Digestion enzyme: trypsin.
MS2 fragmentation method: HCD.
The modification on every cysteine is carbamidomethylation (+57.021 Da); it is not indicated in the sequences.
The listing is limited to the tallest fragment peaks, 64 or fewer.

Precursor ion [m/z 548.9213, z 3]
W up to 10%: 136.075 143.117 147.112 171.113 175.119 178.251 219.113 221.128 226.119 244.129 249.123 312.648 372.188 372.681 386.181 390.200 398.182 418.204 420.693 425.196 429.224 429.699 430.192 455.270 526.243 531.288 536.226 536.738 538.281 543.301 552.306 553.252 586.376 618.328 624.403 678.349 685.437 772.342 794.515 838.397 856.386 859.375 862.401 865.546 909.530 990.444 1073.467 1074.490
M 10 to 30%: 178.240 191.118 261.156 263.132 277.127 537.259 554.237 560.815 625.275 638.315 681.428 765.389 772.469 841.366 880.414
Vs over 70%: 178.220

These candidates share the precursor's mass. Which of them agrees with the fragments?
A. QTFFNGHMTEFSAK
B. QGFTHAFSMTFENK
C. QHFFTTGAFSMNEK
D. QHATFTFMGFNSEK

B = QGFTHAFSMTFENK.

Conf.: 0.99
Labelled peaks: 147.112 is y1 +K, 261.156 is y2 +N, 390.200 is y3 +E, 537.259 is y4 +F, 638.315 is y5 +T, 856.386 is y7 +SM, 1074.490 is y9 +AF, 244.129 is y2-NH3, 372.188 is y3-H2O, 553.252 is b5-H2O, 554.237 is b5-NH3, 277.127 is b5-H2O++, 625.275 is b6-NH3, 312.648 is b6-H2O++, 772.342 is b7-NH3, 386.181 is b7-H2O++, 859.375 is b8-NH3, 429.699 is b8-H2O++, 430.192 is b8-NH3++